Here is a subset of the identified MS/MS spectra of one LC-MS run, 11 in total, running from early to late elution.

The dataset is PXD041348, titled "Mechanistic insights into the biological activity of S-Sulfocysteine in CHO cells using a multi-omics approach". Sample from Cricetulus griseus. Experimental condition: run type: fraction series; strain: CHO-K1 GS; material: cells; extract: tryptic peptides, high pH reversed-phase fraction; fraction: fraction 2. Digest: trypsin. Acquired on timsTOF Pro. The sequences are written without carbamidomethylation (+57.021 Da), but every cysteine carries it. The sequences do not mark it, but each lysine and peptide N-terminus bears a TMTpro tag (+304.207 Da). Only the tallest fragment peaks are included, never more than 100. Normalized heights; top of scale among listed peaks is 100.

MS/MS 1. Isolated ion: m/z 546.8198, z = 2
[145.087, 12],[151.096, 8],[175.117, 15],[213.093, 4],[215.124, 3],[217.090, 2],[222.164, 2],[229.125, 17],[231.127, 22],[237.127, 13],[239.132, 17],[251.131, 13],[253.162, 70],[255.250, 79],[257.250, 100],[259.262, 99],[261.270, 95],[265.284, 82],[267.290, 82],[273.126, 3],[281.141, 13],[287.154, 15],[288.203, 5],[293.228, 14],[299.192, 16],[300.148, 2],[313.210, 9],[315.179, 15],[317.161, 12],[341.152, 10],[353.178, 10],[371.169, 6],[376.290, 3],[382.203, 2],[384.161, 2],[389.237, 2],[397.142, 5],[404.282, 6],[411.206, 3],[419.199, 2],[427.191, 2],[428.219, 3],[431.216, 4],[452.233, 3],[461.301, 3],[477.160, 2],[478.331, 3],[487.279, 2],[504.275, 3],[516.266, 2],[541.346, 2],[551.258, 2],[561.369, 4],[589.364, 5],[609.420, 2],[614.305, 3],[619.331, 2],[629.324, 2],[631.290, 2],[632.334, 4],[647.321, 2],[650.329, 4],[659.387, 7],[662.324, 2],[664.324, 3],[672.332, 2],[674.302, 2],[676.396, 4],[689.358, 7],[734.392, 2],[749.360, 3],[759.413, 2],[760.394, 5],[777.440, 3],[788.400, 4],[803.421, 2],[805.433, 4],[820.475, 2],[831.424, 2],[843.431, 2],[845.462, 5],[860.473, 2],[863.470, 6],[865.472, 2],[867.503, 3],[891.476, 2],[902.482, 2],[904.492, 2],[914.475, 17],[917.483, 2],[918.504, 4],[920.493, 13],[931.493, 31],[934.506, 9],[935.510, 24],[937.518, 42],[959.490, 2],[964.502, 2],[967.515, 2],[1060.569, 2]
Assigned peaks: {"y1": 175.117, "y2": 288.203, "y4": 504.275, "y5": 632.334, "y6": 689.358, "b1": 404.282, "b2": 461.301, "b3": 589.364, "b4": 676.396, "b5": 805.433, "b6": 918.504, "y6-NH3": 672.332, "b5-NH3": 788.400, "a1": 376.290, "a3": 561.369, "a5": 777.440}
Call: VGQSEIR - probable
Mods: only the fixed ones | Precursor mass error: -0.8 ppm | Backbone bonds with an ion: 6 of 6 | Stretches of unproven order: none

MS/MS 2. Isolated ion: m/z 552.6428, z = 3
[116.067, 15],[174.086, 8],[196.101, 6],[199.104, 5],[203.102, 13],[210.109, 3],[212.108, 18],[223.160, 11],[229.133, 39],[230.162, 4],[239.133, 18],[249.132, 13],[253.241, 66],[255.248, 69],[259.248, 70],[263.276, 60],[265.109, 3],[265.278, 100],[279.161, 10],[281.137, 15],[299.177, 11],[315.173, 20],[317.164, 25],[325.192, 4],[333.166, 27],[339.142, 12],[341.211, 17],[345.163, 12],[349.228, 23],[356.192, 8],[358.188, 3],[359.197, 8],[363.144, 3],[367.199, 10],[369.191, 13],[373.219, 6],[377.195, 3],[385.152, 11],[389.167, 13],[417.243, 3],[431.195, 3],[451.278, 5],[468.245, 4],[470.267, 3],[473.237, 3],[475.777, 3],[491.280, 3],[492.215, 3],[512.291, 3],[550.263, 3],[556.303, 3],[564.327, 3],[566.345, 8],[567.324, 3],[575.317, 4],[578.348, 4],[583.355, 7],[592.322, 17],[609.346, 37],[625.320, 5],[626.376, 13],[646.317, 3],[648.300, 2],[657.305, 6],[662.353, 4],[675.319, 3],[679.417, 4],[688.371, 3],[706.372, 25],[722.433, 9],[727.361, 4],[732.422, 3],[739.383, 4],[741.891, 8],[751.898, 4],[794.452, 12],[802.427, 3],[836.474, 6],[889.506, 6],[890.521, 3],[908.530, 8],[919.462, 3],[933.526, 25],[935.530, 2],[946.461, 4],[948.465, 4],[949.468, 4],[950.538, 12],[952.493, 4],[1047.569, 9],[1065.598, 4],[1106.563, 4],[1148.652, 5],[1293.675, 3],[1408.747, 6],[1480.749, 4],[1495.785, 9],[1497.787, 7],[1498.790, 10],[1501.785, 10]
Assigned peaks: {"y3": 373.219, "y5": 626.376, "y8": 950.538, "y8++": 475.777, "b2": 491.280, "b3": 592.322, "b4": 706.372, "y3-NH3": 356.192, "y4-NH3": 512.291, "y5-NH3": 609.346, "y6-NH3": 722.433, "y7-NH3": 836.474, "y8-NH3": 933.526, "y9-NH3": 1047.569, "b4-H2O": 688.371, "a3": 564.327}
Call: GETNPNIPRPTR - probable
Mods: only the fixed ones | Precursor mass error: -0.6 ppm | Backbone bonds with an ion: 5 of 11 | Stretches of unproven order: G1-E2, P5-I7, P8-R9, P10-R12

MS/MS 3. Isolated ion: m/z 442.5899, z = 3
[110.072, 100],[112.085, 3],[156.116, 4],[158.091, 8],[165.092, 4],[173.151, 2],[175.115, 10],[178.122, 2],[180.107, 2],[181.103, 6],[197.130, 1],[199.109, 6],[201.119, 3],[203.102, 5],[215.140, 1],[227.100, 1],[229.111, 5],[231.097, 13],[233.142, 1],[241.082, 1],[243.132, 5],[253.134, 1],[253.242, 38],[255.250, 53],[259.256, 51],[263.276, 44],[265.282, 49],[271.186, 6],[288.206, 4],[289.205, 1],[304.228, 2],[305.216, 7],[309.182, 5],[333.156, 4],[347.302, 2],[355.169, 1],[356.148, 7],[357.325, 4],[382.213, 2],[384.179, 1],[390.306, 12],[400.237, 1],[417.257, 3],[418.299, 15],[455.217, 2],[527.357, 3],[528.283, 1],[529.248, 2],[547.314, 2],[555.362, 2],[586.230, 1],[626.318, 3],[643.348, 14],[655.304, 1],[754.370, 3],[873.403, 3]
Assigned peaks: {"y2": 288.206, "y5": 643.348, "b1": 418.299, "b2": 555.362, "y1-NH3": 158.091, "y4-H2O": 528.283, "y5-NH3": 626.318, "y6-NH3": 754.370, "a1": 390.306, "a2": 527.357, "internal PEE": 356.148, "imm. H": 110.072, "cleaved tag": 305.216}
Call: LHQPEEIR - probable
Mods: only the fixed ones | Precursor mass error: +4.1 ppm | Backbone bonds with an ion: 4 of 7 | Stretches of unproven order: P4-E6, I7-R8

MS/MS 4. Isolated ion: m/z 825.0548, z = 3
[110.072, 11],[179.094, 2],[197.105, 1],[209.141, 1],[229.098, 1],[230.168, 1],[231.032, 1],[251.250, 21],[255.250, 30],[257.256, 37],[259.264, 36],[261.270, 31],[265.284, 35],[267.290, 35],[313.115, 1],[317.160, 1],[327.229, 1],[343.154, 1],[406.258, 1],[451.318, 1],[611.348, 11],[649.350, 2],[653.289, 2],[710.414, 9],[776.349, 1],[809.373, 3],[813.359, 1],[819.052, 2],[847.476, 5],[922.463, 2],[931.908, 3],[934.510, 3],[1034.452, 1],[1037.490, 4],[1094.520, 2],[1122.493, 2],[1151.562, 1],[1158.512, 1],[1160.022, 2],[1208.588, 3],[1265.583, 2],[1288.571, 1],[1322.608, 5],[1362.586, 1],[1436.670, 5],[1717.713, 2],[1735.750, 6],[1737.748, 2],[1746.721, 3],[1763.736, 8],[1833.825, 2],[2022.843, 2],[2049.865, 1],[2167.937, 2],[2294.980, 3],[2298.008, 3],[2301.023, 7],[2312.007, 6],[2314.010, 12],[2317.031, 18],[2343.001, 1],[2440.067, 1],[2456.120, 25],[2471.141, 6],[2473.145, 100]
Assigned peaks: {"y1": 451.318, "y2": 611.348, "y3": 710.414, "y4": 847.476, "y5": 934.510, "y6": 1094.520, "y7": 1151.562, "y8": 1208.588, "y10": 1436.670, "y11++": 776.349, "y15++": 1034.452, "b1": 406.258, "b3": 649.350, "b4": 809.373, "b5": 922.463, "b6": 1037.490, "b8": 1265.583, "b9": 1322.608, "b13": 1763.736, "b14++": 931.908, "b15": 2022.843, "y15-H2O": 2049.865, "b10-NH3": 1362.586, "b13-NH3": 1746.721, "a13": 1735.750, "parent-H2O+++": 819.052, "parent": 2473.145, "imm. H": 110.072}
Call: TNECLDNNGGCSHVCK - confident
Mods: only the fixed ones | Precursor mass error: -0.6 ppm | Backbone bonds with an ion: 13 of 15 | Stretches of unproven order: N2-E3

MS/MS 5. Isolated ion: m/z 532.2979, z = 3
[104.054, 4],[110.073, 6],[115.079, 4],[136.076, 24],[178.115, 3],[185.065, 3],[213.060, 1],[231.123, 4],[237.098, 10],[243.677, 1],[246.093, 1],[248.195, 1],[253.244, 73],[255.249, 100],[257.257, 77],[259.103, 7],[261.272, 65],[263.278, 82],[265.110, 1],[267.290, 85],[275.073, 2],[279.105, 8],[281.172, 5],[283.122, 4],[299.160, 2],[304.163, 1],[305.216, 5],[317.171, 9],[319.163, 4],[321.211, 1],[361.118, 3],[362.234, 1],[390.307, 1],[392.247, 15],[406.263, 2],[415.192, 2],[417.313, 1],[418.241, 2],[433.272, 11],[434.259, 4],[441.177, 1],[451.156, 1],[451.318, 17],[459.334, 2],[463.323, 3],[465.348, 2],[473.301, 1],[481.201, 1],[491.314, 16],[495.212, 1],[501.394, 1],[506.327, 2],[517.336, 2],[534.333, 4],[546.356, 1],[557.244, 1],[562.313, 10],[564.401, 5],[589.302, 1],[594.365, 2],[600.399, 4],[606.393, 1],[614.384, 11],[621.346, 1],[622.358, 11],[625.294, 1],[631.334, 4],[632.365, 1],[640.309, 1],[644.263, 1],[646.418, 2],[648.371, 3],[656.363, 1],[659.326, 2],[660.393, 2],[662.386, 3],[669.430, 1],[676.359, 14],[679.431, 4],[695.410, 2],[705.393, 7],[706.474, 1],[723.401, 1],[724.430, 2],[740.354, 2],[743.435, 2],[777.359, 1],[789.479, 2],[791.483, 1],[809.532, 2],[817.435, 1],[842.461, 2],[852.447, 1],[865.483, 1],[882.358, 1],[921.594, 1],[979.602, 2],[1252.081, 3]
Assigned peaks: {"y1": 451.318, "y2": 614.384, "y3": 743.435, "b1": 392.247, "b2": 491.314, "b3": 622.358, "b4": 723.401, "b5": 852.447, "b2-H2O": 473.301, "b4-H2O": 705.393, "a2": 463.323, "a3": 594.365, "a4": 695.410, "imm. M": 104.054, "imm. Y": 136.076, "cleaved tag": 305.216}
Call: SVMTEEYK - probable
Mods: only the fixed ones | Precursor mass error: +9.3 ppm | Backbone bonds with an ion: 7 of 7 | Stretches of unproven order: none

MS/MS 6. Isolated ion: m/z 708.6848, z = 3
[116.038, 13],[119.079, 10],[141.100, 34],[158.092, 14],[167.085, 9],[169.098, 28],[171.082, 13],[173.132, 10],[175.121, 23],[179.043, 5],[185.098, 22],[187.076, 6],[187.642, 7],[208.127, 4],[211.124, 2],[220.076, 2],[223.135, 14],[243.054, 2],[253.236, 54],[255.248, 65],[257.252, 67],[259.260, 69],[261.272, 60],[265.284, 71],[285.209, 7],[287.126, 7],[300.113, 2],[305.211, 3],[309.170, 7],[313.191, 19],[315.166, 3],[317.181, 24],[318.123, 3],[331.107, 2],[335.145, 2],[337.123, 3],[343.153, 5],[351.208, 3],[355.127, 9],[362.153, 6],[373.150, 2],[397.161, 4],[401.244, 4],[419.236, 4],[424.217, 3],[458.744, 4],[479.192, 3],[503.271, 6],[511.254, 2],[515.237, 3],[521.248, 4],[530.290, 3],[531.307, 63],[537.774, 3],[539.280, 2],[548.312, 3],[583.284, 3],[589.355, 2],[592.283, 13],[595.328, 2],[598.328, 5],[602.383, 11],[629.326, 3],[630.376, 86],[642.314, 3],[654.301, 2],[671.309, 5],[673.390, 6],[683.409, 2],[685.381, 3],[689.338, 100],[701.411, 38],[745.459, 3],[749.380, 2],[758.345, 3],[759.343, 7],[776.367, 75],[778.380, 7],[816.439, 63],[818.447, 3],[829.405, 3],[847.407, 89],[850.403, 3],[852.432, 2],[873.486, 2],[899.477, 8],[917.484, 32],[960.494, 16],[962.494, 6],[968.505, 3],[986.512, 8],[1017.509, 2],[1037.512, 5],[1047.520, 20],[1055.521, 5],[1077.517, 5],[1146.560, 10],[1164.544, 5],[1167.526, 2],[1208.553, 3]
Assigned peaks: {"y1": 175.121, "y2": 335.145, "y4": 521.248, "y5": 592.283, "y6": 689.338, "y7": 776.367, "y8": 847.407, "y9": 960.494, "y10": 1047.520, "b2": 531.307, "b3": 630.376, "b4": 701.411, "b5": 816.439, "b6": 917.484, "b7": 1077.517, "b8": 1164.544, "y1-NH3": 158.092, "y2-NH3": 318.123, "y7-NH3": 759.343, "y8-H2O": 829.405, "b4-H2O": 683.409, "b6-H2O": 899.477, "a3": 602.383, "internal PA-CO": 141.100, "internal PA": 169.098, "cleaved tag": 305.211}
Call: PEVADTCSLASPASVCR - confident
Mods: only the fixed ones | Precursor mass error: +0.7 ppm | Backbone bonds with an ion: 14 of 16 | Stretches of unproven order: P1-E2, S14-V15

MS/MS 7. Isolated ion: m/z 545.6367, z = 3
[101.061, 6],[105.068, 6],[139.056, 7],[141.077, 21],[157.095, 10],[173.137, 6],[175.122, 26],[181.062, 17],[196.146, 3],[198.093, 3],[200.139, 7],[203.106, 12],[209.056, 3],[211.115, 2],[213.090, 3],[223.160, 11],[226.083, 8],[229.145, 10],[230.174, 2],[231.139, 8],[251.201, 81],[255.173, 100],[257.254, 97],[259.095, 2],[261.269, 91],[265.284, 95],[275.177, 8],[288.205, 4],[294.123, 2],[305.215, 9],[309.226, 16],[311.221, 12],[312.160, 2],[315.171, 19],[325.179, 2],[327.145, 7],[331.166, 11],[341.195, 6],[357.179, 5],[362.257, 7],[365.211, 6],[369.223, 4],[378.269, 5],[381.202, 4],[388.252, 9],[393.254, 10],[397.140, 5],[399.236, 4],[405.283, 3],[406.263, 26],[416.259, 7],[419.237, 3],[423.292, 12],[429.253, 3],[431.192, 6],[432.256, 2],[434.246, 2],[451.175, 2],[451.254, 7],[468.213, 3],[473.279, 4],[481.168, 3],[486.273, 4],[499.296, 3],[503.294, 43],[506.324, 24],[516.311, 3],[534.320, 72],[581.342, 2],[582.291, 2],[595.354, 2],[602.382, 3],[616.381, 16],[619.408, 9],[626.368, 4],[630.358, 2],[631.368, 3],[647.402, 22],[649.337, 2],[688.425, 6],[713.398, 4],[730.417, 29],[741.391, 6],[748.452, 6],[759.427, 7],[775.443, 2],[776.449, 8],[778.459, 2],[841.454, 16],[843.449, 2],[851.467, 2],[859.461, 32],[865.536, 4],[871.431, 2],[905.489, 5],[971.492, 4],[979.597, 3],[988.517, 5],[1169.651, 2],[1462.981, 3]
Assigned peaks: {"y1": 175.122, "y2": 288.205, "y3": 416.259, "y4": 503.294, "y5": 616.381, "y6": 730.417, "y7": 859.461, "y8": 988.517, "b1": 406.263, "b2": 534.320, "b3": 647.402, "b4": 776.449, "b5": 905.489, "y3-NH3": 399.236, "y4-NH3": 486.273, "y6-NH3": 713.398, "y7-H2O": 841.454, "y8-NH3": 971.492, "b2-H2O": 516.311, "b4-NH3": 759.427, "a1": 378.269, "a2": 506.324, "a3": 619.408, "a4": 748.452, "internal ENI": 357.179, "cleaved tag": 305.215}
Call: TQLEENISQLR - confident
Mods: only the fixed ones | Precursor mass error: -4.7 ppm | Backbone bonds with an ion: 10 of 10 | Protein match: MICOS complex subunit (Apoo, A0A9J7K228) | Organism: Cricetulus griseus | Stretches of unproven order: none

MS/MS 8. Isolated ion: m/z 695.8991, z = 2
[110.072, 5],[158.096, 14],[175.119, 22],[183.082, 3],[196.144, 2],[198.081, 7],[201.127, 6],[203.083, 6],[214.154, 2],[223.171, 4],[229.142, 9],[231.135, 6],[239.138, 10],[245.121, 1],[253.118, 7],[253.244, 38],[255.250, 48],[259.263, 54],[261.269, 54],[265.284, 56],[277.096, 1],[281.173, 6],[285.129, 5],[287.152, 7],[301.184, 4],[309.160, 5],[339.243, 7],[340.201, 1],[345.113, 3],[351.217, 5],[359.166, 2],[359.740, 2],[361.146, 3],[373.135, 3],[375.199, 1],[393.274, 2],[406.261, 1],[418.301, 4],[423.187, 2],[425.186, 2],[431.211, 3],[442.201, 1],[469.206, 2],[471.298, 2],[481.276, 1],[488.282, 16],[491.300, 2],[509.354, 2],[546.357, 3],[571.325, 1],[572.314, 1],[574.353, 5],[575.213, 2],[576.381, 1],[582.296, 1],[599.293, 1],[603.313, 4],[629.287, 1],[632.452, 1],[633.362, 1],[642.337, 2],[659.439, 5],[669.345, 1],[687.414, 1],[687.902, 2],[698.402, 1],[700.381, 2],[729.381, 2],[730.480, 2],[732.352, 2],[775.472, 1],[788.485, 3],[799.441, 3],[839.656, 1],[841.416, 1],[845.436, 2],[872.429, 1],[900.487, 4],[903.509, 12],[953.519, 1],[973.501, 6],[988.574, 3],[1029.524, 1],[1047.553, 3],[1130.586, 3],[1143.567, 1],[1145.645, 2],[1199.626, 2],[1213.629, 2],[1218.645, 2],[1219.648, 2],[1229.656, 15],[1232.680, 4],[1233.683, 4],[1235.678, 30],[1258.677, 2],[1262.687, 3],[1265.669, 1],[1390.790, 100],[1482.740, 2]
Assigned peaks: {"y1": 175.119, "y3": 375.199, "y4": 488.282, "y5": 603.313, "y6": 732.352, "y7": 845.436, "y8": 973.501, "b1": 418.301, "b2": 546.357, "b3": 659.439, "b4": 788.485, "b5": 903.509, "b7": 1145.645, "parent": 1390.790}
Call: LQIEDLEAR - probable
Mods: only the fixed ones | Precursor mass error: +3.5 ppm | Backbone bonds with an ion: 8 of 8 | Stretches of unproven order: none

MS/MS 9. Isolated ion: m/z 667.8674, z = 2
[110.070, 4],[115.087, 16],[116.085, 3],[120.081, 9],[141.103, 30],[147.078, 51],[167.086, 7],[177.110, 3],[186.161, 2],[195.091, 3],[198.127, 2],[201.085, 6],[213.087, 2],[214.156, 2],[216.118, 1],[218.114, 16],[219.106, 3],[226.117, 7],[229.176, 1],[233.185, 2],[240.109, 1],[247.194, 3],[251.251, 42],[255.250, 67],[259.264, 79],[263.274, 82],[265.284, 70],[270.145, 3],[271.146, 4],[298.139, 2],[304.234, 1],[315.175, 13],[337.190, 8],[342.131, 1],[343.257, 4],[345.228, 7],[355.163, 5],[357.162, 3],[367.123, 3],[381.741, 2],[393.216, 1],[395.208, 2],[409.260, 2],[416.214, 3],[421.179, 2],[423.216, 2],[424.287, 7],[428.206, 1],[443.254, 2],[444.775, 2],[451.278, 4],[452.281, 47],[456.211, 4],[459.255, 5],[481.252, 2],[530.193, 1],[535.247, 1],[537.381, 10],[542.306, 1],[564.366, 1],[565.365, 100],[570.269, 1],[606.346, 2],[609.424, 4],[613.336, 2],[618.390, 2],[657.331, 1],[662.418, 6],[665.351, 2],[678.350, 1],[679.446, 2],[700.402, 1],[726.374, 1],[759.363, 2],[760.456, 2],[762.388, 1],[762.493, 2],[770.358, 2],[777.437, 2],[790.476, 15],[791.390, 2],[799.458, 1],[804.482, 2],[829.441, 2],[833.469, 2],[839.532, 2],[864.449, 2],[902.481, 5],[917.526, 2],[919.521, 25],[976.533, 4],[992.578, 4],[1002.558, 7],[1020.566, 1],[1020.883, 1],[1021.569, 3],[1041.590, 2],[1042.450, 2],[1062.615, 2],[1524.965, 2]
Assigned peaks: {"y1": 147.078, "y2": 218.114, "y4": 416.214, "y7": 770.358, "b1": 452.281, "b2": 565.365, "b3": 662.418, "b4": 790.476, "b5": 919.521, "b6": 1020.566, "y2-NH3": 201.085, "y3-NH3": 298.139, "b5-NH3": 902.481, "b6-H2O": 1002.558, "a1": 424.287, "a6": 992.578, "internal TPA": 270.145, "internal PQE": 355.163, "internal PQET": 456.211, "imm. F": 120.081}
Call: FLPQETPAQ - confident
Mods: only the fixed ones | Precursor mass error: -0.0 ppm | Backbone bonds with an ion: 8 of 8 | Stretches of unproven order: none

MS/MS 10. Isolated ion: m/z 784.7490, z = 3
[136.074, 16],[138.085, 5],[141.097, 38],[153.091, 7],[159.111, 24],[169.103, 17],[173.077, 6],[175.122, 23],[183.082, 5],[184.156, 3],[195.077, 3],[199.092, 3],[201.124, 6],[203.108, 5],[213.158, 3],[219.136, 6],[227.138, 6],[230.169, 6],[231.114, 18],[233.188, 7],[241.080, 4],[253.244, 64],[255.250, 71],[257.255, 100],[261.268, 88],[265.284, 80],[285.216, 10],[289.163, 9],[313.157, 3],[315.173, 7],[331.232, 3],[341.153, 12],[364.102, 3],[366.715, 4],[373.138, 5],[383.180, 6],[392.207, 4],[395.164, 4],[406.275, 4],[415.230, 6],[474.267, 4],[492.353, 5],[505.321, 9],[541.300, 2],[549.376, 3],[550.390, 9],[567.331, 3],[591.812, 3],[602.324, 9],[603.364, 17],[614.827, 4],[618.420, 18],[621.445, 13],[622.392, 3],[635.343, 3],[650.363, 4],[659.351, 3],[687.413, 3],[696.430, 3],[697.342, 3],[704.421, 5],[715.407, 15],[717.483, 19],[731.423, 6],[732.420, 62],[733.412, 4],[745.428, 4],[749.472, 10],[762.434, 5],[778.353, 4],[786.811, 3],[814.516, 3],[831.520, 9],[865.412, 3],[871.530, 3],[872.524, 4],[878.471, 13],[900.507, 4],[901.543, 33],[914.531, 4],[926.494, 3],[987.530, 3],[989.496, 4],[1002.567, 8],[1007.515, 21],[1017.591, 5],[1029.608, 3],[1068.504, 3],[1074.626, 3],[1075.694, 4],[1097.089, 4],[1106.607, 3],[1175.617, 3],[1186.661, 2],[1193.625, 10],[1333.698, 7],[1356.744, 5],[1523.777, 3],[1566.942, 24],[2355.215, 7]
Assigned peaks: {"y1": 175.122, "y4": 474.267, "y5": 602.324, "y6": 715.407, "y7": 878.471, "y8": 1007.515, "y10": 1193.625, "y14": 1523.777, "b4": 732.420, "b6": 900.507, "b7": 987.530, "y8-H2O": 989.496, "y10-H2O": 1175.617, "a4": 704.421, "imm. Y": 136.074}
Call: LGQEPASTASVEYLQEVAR - confident
Mods: only the fixed ones | Precursor mass error: -1.8 ppm | Backbone bonds with an ion: 11 of 18 | Protein match: E3 ubiquitin-protein ligase RNF213 (Rnf213, A0A9J7H2D3) | Organism: Cricetulus griseus | Stretches of unproven order: L1-E4, T8-A9, S10-V11, E16-A18

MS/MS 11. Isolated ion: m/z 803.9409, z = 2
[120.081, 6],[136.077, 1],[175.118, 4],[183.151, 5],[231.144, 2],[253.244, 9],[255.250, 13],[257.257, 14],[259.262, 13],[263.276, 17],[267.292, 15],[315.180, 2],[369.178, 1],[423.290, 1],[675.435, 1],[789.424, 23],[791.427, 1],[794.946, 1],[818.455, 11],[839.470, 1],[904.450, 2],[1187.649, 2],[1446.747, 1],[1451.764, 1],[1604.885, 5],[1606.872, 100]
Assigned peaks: {"y1": 175.118, "y6": 789.424, "y7": 904.450, "y10": 1187.649, "b5": 818.455, "parent": 1606.872, "imm. F": 120.081}
Call: DGLIDPIFQER - probable
Mods: only the fixed ones | Precursor mass error: -0.9 ppm | Backbone bonds with an ion: 4 of 10 | Protein match: Alpha-L-fucosidase (Fuca1, G3HMV7) | Organism: Cricetulus griseus | Stretches of unproven order: G2-I4, P6-E10